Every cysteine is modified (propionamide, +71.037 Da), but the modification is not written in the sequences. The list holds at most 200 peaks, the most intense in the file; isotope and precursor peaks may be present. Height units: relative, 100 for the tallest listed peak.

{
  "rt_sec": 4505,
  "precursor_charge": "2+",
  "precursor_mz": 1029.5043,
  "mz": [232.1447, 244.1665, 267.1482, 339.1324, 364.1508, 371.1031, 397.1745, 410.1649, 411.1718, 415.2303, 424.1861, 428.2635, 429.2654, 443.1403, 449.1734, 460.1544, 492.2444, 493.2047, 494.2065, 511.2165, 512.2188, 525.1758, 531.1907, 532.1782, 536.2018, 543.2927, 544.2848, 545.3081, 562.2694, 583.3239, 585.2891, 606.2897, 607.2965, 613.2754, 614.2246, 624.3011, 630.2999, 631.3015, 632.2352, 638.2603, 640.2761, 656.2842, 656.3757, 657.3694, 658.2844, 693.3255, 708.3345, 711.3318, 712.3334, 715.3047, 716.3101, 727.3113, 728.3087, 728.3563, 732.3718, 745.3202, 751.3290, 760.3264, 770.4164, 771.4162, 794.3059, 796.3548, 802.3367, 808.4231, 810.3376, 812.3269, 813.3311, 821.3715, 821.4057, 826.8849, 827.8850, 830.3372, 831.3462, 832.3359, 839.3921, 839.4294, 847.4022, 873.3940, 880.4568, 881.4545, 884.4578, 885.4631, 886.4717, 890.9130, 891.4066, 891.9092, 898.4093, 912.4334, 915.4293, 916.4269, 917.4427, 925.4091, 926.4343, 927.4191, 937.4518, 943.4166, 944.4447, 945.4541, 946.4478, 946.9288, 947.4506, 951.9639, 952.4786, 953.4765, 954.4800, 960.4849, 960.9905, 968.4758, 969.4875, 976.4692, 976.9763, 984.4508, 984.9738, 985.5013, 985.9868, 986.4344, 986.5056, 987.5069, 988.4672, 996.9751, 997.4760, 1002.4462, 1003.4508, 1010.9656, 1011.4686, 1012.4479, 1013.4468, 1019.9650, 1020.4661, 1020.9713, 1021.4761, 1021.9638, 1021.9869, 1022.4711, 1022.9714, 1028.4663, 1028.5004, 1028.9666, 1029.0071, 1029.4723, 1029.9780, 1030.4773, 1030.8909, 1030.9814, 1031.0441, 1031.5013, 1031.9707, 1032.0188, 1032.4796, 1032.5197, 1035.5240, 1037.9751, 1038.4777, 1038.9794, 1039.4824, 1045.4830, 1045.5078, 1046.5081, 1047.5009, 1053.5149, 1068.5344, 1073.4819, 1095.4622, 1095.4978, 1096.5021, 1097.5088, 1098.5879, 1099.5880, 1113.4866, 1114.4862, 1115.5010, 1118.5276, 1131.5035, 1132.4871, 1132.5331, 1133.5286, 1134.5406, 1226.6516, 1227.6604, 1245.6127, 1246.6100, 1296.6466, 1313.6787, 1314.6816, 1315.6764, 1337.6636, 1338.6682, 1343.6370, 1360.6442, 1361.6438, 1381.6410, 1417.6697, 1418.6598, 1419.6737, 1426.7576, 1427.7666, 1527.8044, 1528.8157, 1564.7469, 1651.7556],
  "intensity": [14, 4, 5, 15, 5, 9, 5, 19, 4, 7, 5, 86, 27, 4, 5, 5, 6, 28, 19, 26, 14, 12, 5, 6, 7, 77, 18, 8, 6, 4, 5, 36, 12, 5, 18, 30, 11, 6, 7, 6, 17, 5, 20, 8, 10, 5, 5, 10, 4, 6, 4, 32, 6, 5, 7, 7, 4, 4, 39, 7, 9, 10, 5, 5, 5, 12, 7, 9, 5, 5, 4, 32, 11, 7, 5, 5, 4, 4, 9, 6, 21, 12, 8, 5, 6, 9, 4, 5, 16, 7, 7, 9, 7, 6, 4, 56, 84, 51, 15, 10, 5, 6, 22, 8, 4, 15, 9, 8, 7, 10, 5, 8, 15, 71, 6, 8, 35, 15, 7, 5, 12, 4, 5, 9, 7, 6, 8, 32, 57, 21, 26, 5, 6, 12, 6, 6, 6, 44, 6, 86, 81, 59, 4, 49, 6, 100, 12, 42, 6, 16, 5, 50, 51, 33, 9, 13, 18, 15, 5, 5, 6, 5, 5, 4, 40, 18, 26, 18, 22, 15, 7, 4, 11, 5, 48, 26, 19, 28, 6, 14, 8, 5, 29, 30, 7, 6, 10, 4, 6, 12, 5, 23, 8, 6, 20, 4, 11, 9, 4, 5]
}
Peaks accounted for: 232.1447 (y2 +GR); 428.2635 (y4 +PV); 543.2927 (y5 +D); 656.3757 (y6 +I); 770.4164 (y7 +N); 884.4578 (y8 +N); 985.5013 (y9 +T); 1098.5879 (y10 +I); 1226.6516 (y11 +Q); 1313.6787 (y12 +S); 1426.7576 (y13 +L); 1527.8044 (y14 +T); 460.1544 (b4); 531.1907 (b5 +A); 632.2352 (b6 +T); 745.3202 (b7 +L); 832.3359 (b8 +S); 1073.4819 (b10 +QI); 968.4758 (y9-NH3); 1296.6466 (y12-NH3); 614.2246 (b6-H2O); 727.3113 (b7-H2O); 429.2654 (y4 iso1); 728.3087 (b7-H2O iso1); 771.4162 (y7 iso1); 885.4631 (y8 iso1); 886.4717 (y8 iso2); 969.4875 (y9-NH3 iso1); 986.5056 (y9 iso1); 987.5069 (y9 iso2); 1099.5880 (y10 iso1); 1227.6604 (y11 iso1); 1314.6816 (y12 iso1); 1315.6764 (y12 iso2); 1427.7666 (y13 iso1); 1528.8157 (y14 iso1)
Leading candidate: (+27.99)-ACADATLSQITNNIDPVGR (0.75)

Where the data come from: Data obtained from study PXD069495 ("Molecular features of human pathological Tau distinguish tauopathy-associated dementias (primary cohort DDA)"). Species of origin: Homo sapiens. The digest was prepared with trypsin. Mass spectrometer used: timsTOF Pro.